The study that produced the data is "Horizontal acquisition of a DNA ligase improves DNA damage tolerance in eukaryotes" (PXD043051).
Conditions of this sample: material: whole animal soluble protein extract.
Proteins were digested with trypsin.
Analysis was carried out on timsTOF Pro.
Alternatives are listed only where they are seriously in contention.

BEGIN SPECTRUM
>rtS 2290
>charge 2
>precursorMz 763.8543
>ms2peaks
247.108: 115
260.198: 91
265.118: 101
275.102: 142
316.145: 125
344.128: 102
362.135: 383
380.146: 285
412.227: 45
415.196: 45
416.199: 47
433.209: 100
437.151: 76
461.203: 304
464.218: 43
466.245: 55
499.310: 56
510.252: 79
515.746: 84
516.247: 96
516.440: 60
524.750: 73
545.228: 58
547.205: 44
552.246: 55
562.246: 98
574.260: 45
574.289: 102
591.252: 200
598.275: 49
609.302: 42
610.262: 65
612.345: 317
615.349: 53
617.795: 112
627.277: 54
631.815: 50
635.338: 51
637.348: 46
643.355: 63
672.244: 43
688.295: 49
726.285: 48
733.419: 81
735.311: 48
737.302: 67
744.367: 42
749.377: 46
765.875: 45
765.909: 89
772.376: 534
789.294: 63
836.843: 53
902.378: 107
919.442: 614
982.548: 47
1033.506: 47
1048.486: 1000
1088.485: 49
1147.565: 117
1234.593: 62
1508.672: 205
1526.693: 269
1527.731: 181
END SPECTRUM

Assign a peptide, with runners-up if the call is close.
EYSVEFC[Carbamidomethyl]GGTHLK (99%)

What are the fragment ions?
260.198 [y2] | 265.118 [a2] | 275.102 [b2-H2O] | 362.135 [b3-H2O] | 380.146 [b3] | 437.151 [EFC[Carbamidomethyl] internal] | 461.203 [b4-H2O] | 515.746 [y9-H2O++] | 516.247 [y9-H2O++ isotope] | 524.750 [y9++] | 574.289 [y10++] | 612.345 [y6] | 617.795 [y11++] | 737.302 [b6-H2O] | 772.376 [y7] | 919.442 [y8] | 1048.486 [y9] | 1147.565 [y10] | 1234.593 [y11] | 1526.693 [p]

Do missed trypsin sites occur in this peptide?
The peptide contains none.

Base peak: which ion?
The signal at m/z 1048.486 corresponds to y9, namely the last 9 residues (EFCGGTHLK), charge 1+.